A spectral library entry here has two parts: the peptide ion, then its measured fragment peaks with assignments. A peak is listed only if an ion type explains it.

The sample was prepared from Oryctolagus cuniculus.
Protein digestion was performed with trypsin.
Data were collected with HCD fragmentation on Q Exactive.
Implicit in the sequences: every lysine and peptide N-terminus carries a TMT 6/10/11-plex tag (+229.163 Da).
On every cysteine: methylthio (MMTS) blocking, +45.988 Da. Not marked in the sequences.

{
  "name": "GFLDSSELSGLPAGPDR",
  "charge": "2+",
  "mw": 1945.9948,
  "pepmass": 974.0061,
  "mz": [112.087, 175.119, 226.119, 230.170, 259.197, 287.191, 370.172, 406.265, 427.193, 434.259, 438.198, 444.219, 519.349, 547.343, 595.283, 612.309, 662.370, 725.394, 749.404, 782.416, 836.435, 869.447, 937.483, 965.479, 982.533, 1078.560, 1165.590, 1222.613, 1285.637, 1307.705, 1335.703, 1400.661, 1513.744],
  "intensity": [12, 100, 8, 57, 10, 39, 21, 30, 23, 38, 8, 16, 7, 18, 30, 33, 65, 10, 10, 11, 9, 10, 8, 37, 13, 10, 7, 27, 40, 10, 13, 16, 10],
  "assignment": ["immonium R-NH3", "y1", "internal-PAG", "whole tag", "a1", "b1", "y3-NH3", "a2", "y4-NH3", "b2", "internal-PAGPD", "y4", "a3", "b3", "y6-NH3", "y6", "b4", "y7", "b5", "y8", "b6", "y9", "a7", "b7", "y10", "b8", "b9", "b10", "y13", "a11", "b11", "y14", "y15"]
}
Confidence: confident

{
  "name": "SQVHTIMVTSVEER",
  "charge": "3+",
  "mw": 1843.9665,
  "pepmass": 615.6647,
  "mz": [110.072, 175.119, 230.169, 304.161, 341.197, 382.716, 391.721, 445.259, 516.334, 544.329, 720.354, 819.416, 950.459],
  "intensity": [100, 16, 8, 13, 33, 34, 23, 18, 7, 32, 13, 13, 20],
  "assignment": ["immonium H", "y1", "whole tag", "y2", "b4²⁺", "b5-H2O²⁺", "b5²⁺", "b2", "a3", "b3", "y6", "y7", "y8"]
}
Confidence: confident

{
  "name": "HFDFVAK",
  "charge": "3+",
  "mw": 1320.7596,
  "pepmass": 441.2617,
  "mz": [110.071, 120.081, 184.118, 230.170, 315.165, 339.233, 367.229, 376.276, 447.312, 486.301, 514.297, 546.381, 629.323],
  "intensity": [6, 100, 4, 30, 45, 6, 34, 18, 51, 3, 4, 7, 26],
  "assignment": ["immonium H", "immonium F", "b1²⁺", "whole tag", "b3²⁺", "a1", "b1", "y1", "y2", "a2", "b2", "y3", "b3"]
}
Confidence: confident

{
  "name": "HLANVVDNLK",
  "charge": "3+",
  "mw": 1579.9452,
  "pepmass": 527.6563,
  "mz": [110.072, 230.170, 240.660, 276.178, 333.199, 339.234, 367.228, 376.275, 382.733, 480.312, 489.361, 489.781, 551.349, 603.403, 665.392, 701.401, 718.427],
  "intensity": [27, 60, 26, 49, 84, 12, 75, 100, 16, 32, 24, 10, 22, 25, 75, 11, 29],
  "assignment": ["immonium H", "whole tag", "b2²⁺", "b3²⁺", "b4²⁺", "a1", "b1", "y1", "b5²⁺", "b2", "y2", "b7²⁺", "b3", "y3", "b4", "y4-NH3", "y4"]
}
Confidence: confident

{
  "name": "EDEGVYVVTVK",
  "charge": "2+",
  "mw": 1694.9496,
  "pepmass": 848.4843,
  "mz": [136.076, 230.170, 331.218, 359.212, 376.275, 474.240, 475.344, 575.288, 576.392, 603.284, 632.308, 660.304, 675.459, 731.377, 759.371, 774.526, 894.441, 922.435, 937.588, 993.501, 1021.503, 1093.679, 1120.570, 1203.602, 1221.620, 1302.672],
  "intensity": [14, 100, 17, 20, 57, 63, 35, 14, 53, 26, 6, 40, 35, 35, 59, 16, 10, 77, 19, 8, 55, 8, 27, 8, 7, 7],
  "assignment": ["immonium Y", "whole tag", "a1", "b1", "y1", "b2", "y2", "a3", "y3", "b3", "a4", "b4", "y4", "a5", "b5", "y5", "a6", "b6", "y6", "a7", "b7", "y8", "b8", "b9-H2O", "b9", "b10-H2O"]
}
Confidence: confident